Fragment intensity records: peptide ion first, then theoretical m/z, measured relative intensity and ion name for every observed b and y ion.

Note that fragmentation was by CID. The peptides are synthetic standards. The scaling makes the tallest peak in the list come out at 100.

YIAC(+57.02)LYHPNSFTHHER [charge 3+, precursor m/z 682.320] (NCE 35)
(221.114 1) y3^2+; (277.155 4) b2; (304.162 1) y2; (340.167 1) y5^2+; (348.192 1) b3;
(441.220 1) y3; (457.217 1) y7^2+; (461.218 1) b7^2+; (508.222 2) b4; (514.239 1) y8^2+;
(562.765 6) y9^2+; (578.279 2) y4; (610.282 1) b10^2+; (621.307 1) b5; (631.295 6) y10^2+;
(712.826 9) y11^2+; (734.340 1) b12^2+; (769.368 7) y12^2+; (784.370 2) b6; (802.869 1) b13^2+;
(826.395 1) y6; (849.384 15) y13^2+; (871.399 1) b14^2+; (884.902 100) y14^2+; (913.427 1) y7;
(921.429 2) b7; (935.920 2) b15^2+; (941.444 3) y15^2+; (1018.482 1) b8; (1027.470 1) y8;
(1124.523 2) y9; (1132.524 1) b9; (1219.556 1) b10; (1261.582 1) y10; (1366.625 1) b11;
(1467.673 1) b12; (1604.731 1) b13

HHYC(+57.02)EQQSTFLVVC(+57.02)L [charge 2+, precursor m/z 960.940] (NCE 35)
(275.125 1) b2; (292.133 13) y2; (391.201 18) y3; (438.188 5) b3; (490.269 11) y4;
(492.193 1) b7^2+; (535.709 2) b8^2+; (586.233 3) b9^2+; (598.219 2) b4; (603.353 9) y5;
(659.767 14) b10^2+; (716.309 76) b11^2+; (727.262 5) b5; (750.422 9) y6; (765.843 100) b12^2+;
(815.378 99) b13^2+; (851.470 3) y7; (855.320 10) b6; (892.411 2) y14^2+; (895.393 98) b14^2+;
(938.502 14) y8; (983.379 9) b7; (1066.560 3) y9; (1070.411 6) b8; (1171.458 8) b9;
(1194.619 4) y10; (1318.527 21) b10; (1323.661 2) y11; (1431.611 38) b11; (1530.679 69) b12;
(1629.748 38) b13; (1646.755 1) y13; (1783.814 1) y14; (1789.778 1) b14

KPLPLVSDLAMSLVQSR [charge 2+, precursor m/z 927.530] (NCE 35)
(262.151 1) y2; (339.239 10) b3; (390.210 4) y3; (436.292 1) b4; (446.239 1) y8^2+;
(482.297 1) b9^2+; (489.278 5) y4; (549.376 3) b5; (560.295 1) y10^2+; (583.336 1) b11^2+;
(602.362 5) y5; (648.444 13) b6; (653.345 1) y12^2+; (683.394 1) b13^2+; (689.394 15) y6;
(709.887 1) y13^2+; (732.928 1) b14^2+; (735.476 4) b7; (758.414 9) y14^2+; (796.958 5) b15^2+;
(814.956 15) y15^2+; (820.435 20) y7; (840.474 1) b16^2+; (850.503 20) b8; (863.482 7) y16^2+;
(891.472 25) y8; (963.587 5) b9; (1004.556 39) y9; (1034.625 6) b10; (1119.583 13) y10;
(1165.665 6) b11; (1206.615 56) y11; (1252.697 2) b12; (1305.683 20) y12; (1365.781 3) b13;
(1418.767 7) y13; (1464.849 5) b14; (1515.820 100) y14; (1592.908 1) b15; (1628.904 11) y15;
(1679.940 2) b16; (1725.957 4) y16

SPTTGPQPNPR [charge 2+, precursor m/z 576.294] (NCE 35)
(175.119 1) y1; (185.092 5) b2; (272.172 16) y2; (286.140 4) b3; (306.167 1) y5^2+;
(383.204 1) y7^2+; (386.215 3) y3; (444.209 21) b5; (483.267 77) y4; (484.251 41) y9^2+;
(541.262 2) b6; (611.326 4) y5; (669.320 19) b7; (708.379 100) y6; (765.400 91) y7;
(766.373 31) b8; (866.448 46) y8; (880.416 10) b9; (967.496 18) y9; (977.469 2) b10;
(1064.548 1) y10

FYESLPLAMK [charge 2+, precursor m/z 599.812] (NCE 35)
(278.153 2) y2; (280.167 1) y5^2+; (311.139 32) b2; (336.709 1) y6^2+; (349.190 3) y3;
(380.225 1) y7^2+; (440.182 17) b3; (444.747 1) y8^2+; (462.274 1) y4; (526.278 4) y9^2+;
(527.214 6) b4; (559.327 50) y5; (640.298 16) b5; (672.411 12) y6; (737.350 1) b6;
(759.443 46) y7; (850.435 1) b7; (888.486 100) y8; (921.472 3) b8; (1051.549 3) y9;
(1052.512 4) b9

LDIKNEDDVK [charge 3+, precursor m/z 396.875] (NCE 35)
(147.113 4) y1; (181.108 1) y3^2+; (229.118 25) b2; (238.621 1) y4^2+; (246.181 40) y2;
(292.674 2) b5^2+; (303.142 1) y5^2+; (342.202 4) b3; (357.195 3) b6^2+; (360.164 2) y6^2+;
(361.208 6) y3; (414.709 3) b7^2+; (424.211 11) y7^2+; (470.297 5) b4; (472.222 68) b8^2+;
(476.235 3) y4; (480.753 93) y8^2+; (538.267 100) y9^2+; (584.340 1) b5; (605.278 1) y5;
(713.383 1) b6; (719.321 3) y6; (828.410 1) b7; (847.416 1) y7; (943.437 1) b8

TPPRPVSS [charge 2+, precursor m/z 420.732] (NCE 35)
(193.082 3) y2; (199.108 21) b2; (275.161 1) b5^2+; (292.150 1) y3; (296.160 1) b3;
(321.682 20) y6^2+; (324.695 1) b6^2+; (368.211 9) b7^2+; (370.208 35) y7^2+; (389.203 4) y4;
(452.262 3) b4; (545.304 2) y5; (549.314 1) b5; (642.357 100) y6; (648.383 7) b6;
(735.415 3) b7; (739.410 1) y7

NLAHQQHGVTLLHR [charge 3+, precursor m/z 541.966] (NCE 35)
(156.593 1) y2^2+; (175.119 3) y1; (213.135 1) y3^2+; (228.134 11) b2; (269.677 1) y4^2+;
(299.171 5) b3; (312.178 3) y2; (320.200 2) y5^2+; (398.245 4) y7^2+; (415.207 10) b7^2+;
(425.262 8) y3; (436.230 4) b4; (443.718 16) b8^2+; (466.775 26) y8^2+; (493.252 15) b9^2+;
(530.804 27) y9^2+; (538.346 2) y4; (564.289 2) b5; (594.833 7) y10^2+; (600.318 4) b11^2+;
(639.394 22) y5; (656.860 4) b12^2+; (663.363 53) y11^2+; (692.347 4) b6; (698.881 100) y12^2+;
(725.389 6) b13^2+; (738.462 6) y6; (755.423 2) y13^2+; (795.484 10) y7; (829.406 2) b7;
(886.428 2) b8; (932.542 1) y8; (985.496 1) b9; (1060.601 1) y9; (1086.544 1) b10;
(1312.712 1) b12

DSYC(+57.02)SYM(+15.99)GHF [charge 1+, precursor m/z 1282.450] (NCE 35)
(360.167 1) y3; (366.130 1) b3; (507.202 11) y4; (526.160 1) b4; (613.192 1) b5;
(670.265 7) y5; (757.297 12) y6; (776.256 2) b6; (917.328 15) y7; (923.291 5) b7;
(980.312 4) b8; (1080.391 14) y8; (1117.371 100) b9; (1167.423 69) y9

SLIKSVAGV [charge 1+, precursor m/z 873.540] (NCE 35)
(246.145 1) y3; (314.207 8) b3; (345.213 1) y4; (432.245 1) y5; (442.302 9) b4;
(529.334 19) b5; (560.340 27) y6; (628.403 51) b6; (673.424 18) y7; (699.440 100) b7;
(756.461 36) b8; (786.508 1) y8

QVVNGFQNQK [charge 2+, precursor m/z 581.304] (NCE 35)
(228.134 29) b2; (275.171 11) y2; (327.203 70) b3; (361.185 5) y6^2+; (389.214 81) y3;
(418.206 50) y7^2+; (441.246 11) b4; (498.267 24) b5; (517.273 100) y4; (517.275 100) y9^2+;
(645.336 16) b6; (664.341 47) y5; (721.363 81) y6; (773.394 17) b7; (835.406 87) y7;
(887.437 10) b8; (934.474 72) y8; (1015.496 43) b9; (1033.542 12) y9

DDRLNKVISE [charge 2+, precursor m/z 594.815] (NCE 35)
(231.061 1) b2; (235.092 20) y2; (307.648 1) b5^2+; (345.195 1) y6^2+; (348.177 7) y3;
(371.696 3) b6^2+; (387.162 4) b3; (421.230 22) b7^2+; (447.245 4) y4; (477.772 47) b8^2+;
(479.788 38) y8^2+; (500.246 5) b4; (521.288 12) b9^2+; (537.301 100) y9^2+; (575.340 3) y5;
(614.289 18) b5; (689.383 1) y6; (742.384 28) b6; (802.467 2) y7; (841.453 35) b7;
(954.537 30) b8; (958.568 1) y8; (1041.569 1) b9

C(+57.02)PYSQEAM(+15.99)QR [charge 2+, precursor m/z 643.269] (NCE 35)
(258.091 65) b2; (303.178 43) y2; (421.154 84) b3; (433.195 37) y7^2+; (450.213 55) y3;
(508.186 39) b4; (514.727 82) y8^2+; (521.250 88) y4; (636.245 15) b5; (650.293 49) y5;
(765.287 24) b6; (778.351 80) y6; (865.383 100) y7; (1028.447 55) y8; (1111.418 11) b9